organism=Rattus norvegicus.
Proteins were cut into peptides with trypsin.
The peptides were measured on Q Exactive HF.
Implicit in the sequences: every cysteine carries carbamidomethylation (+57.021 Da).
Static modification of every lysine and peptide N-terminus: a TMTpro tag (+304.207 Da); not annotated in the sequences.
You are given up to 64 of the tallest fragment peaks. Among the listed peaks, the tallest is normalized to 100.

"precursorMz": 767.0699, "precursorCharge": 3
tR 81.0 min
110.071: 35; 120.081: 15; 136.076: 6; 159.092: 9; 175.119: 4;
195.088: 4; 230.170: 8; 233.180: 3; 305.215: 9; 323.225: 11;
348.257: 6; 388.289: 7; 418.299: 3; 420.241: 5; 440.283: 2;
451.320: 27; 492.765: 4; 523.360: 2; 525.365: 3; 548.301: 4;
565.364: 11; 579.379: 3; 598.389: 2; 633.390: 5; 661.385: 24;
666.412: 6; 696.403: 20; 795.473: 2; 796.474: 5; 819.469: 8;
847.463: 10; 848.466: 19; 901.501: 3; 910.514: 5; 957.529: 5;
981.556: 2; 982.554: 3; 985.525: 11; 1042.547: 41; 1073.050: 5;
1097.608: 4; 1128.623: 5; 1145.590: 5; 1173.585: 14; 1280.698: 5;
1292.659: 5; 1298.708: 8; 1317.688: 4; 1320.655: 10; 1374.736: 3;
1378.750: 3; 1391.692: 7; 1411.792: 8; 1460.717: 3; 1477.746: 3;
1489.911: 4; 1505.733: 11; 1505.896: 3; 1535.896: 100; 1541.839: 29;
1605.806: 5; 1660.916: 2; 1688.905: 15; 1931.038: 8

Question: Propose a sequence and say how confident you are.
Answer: DAGLWHGMFANVMNK (99%)

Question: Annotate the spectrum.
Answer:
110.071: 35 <immonium H>; 120.081: 15 <immonium F>; 136.076: 6 <n/a>; 159.092: 9 <immonium W>; 175.119: 4 <n/a>;
195.088: 4 <n/a>; 230.170: 8 <n/a>; 233.180: 3 <n/a>; 305.215: 9 <cleaved tag>; 323.225: 11 <n/a>;
348.257: 6 <n/a>; 388.289: 7 <n/a>; 418.299: 3 <n/a>; 420.241: 5 <b1>; 440.283: 2 <n/a>;
451.320: 27 <y1>; 492.765: 4 <b6^2+>; 523.360: 2 <n/a>; 525.365: 3 <n/a>; 548.301: 4 <b3>;
565.364: 11 <y2>; 579.379: 3 <n/a>; 598.389: 2 <n/a>; 633.390: 5 <a4>; 661.385: 24 <b4>;
666.412: 6 <n/a>; 696.403: 20 <y3>; 795.473: 2 <y4>; 796.474: 5 <n/a>; 819.469: 8 <a5>;
847.463: 10 <b5>; 848.466: 19 <n/a>; 901.501: 3 <n/a>; 910.514: 5 <n/a>; 957.529: 5 <n/a>;
981.556: 2 <n/a>; 982.554: 3 <n/a>; 985.525: 11 <n/a>; 1042.547: 41 <n/a>; 1073.050: 5 <n/a>;
1097.608: 4 <n/a>; 1128.623: 5 <n/a>; 1145.590: 5 <n/a>; 1173.585: 14 <n/a>; 1280.698: 5 <n/a>;
1292.659: 5 <n/a>; 1298.708: 8 <n/a>; 1317.688: 4 <n/a>; 1320.655: 10 <n/a>; 1374.736: 3 <n/a>;
1378.750: 3 <n/a>; 1391.692: 7 <n/a>; 1411.792: 8 <n/a>; 1460.717: 3 <n/a>; 1477.746: 3 <n/a>;
1489.911: 4 <n/a>; 1505.733: 11 <n/a>; 1505.896: 3 <n/a>; 1535.896: 100 <n/a>; 1541.839: 29 <n/a>;
1605.806: 5 <n/a>; 1660.916: 2 <n/a>; 1688.905: 15 <n/a>; 1931.038: 8 <n/a>

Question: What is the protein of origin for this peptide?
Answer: Disco-interacting protein 2 homolog B (Dip2b, A0ABK0M0J6), residues 561 to 575.

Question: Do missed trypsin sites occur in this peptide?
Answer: It has none.

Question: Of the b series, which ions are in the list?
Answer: b1, b3, b4, b5 and b6.

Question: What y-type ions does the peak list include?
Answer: y1, y2, y3 and y4.